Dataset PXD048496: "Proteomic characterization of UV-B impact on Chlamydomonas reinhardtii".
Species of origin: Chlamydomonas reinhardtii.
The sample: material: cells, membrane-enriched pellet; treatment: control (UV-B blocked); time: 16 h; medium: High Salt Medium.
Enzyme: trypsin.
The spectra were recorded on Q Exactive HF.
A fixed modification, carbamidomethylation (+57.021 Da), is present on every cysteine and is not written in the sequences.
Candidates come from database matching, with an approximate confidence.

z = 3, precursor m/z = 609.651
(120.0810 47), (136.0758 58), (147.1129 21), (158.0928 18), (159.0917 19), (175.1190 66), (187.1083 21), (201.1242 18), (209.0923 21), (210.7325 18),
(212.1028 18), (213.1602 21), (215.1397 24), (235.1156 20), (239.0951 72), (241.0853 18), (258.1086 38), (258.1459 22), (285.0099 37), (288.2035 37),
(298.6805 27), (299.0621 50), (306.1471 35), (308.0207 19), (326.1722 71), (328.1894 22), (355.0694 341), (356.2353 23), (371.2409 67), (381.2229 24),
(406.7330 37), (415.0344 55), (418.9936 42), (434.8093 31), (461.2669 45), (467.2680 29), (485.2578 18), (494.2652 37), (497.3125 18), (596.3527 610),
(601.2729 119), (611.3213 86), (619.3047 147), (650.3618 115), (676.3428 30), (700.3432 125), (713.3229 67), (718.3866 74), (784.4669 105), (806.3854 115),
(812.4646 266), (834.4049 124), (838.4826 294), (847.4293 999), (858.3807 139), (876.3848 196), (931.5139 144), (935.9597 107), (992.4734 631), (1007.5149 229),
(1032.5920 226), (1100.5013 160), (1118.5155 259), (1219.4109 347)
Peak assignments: 136.0758 immonium Y; 158.0928 y1-NH3; 175.1190 y1; 298.6805 y5++; 371.2409 y3; 596.3527 y5; 713.3229 b6; 838.4826 y7; 858.3807 b7-H2O; 876.3848 b7; 1100.5013 b9-H2O; 1118.5155 b9
Hits:
* ESERPNYLELPQPVR (confident)
Mods: none; Elemental formula: C80H127N23O26; Theoretical neutral mass: 1825.9323 Da; Intensity explained: 27%; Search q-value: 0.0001; From protein: Uncharacterized protein (CHLRE_10g424450v5, A8ICB0); Residues: 47-61; Species: Chlamydomonas reinhardtii; Observed mass: 1825.931 Da; Residues whose order the peaks leave open: E1-N6, P11-Q12, P13-V14